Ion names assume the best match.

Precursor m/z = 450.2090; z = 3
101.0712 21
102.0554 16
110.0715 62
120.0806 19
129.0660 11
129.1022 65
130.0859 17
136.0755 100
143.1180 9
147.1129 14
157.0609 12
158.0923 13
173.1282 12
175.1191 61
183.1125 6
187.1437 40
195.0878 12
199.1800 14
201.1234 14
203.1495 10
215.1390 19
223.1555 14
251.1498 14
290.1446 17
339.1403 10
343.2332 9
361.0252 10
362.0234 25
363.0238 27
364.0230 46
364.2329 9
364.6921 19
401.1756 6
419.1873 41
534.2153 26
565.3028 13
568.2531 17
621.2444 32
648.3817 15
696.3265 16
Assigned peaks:
ion	m/z
y1	175.1191
y2	290.1446
y3	419.1873
y4	534.2153
y5	621.2444
b3	364.2329
b6	565.3028
b7^2+	364.6921
y1-17	158.0923
y3-18	401.1756
a2	199.1800
HG internal	195.0878
IH-28 internal	223.1555
IH internal	251.1498
HGSG internal	339.1403
Imm-E	102.0554
Imm-H	110.0715
Imm-Y	136.0755
Proposed sequence: IIHGSGYSDEDR, probability 99%
Calculated monoisotopic mass: 1347.6055 Da; Matched intensity: 52%; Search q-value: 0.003; From protein: Guanine nucleotide-binding protein subunit alpha (GNA14, A4L2Z4); Residues: 57-68; Organism: Sus scrofa; Observed mass: 1347.605 Da

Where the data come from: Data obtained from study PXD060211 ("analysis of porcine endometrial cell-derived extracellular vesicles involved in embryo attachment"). Source species: Sus scrofa domesticus. The sample: strain: primary endometrial cells; material: extracellular vesicles from cell culture medium; medium: DMEM without fetal bovine serum. For digestion, trypsin was used. Instrument of acquisition: Q Exactive.